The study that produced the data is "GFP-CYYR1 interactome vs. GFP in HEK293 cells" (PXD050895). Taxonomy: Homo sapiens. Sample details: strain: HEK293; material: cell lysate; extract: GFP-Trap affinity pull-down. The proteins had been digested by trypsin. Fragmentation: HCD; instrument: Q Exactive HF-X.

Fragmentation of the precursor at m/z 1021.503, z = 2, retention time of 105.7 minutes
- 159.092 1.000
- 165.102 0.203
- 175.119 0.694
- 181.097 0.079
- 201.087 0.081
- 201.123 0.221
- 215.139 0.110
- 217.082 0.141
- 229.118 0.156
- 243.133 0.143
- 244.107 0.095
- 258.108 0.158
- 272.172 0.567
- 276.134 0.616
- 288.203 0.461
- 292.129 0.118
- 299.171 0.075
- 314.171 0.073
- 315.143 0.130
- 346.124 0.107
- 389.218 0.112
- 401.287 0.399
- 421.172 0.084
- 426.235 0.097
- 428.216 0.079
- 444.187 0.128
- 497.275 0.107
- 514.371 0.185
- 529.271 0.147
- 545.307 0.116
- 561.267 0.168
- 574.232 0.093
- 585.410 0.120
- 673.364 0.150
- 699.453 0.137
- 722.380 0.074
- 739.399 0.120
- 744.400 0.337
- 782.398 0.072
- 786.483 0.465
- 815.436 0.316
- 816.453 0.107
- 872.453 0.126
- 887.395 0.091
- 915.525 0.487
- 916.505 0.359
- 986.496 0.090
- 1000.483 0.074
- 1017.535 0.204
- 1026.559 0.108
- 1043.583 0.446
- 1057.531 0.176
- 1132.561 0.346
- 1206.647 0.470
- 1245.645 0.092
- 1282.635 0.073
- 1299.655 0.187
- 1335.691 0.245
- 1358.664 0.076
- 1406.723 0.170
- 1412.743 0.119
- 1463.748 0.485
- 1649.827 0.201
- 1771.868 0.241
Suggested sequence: SEVNPARMGPSVGSQQELR [90%]
PTMs: none; Formula: C83H140N28O30S; Theoretical neutral mass: 2041.0011 Da; Explained intensity: 13%; Bonds covered: 6 of 18; Measured neutral mass: 2040.991 Da; Stretches of unproven order: S1-E2, V3-G13, Q16-E17
Interpreted peaks: 175.119 y1; 217.082 b2; 288.203 y2; 545.307 y4; 673.364 y5; 986.496 y9-NH3; 1282.635 b13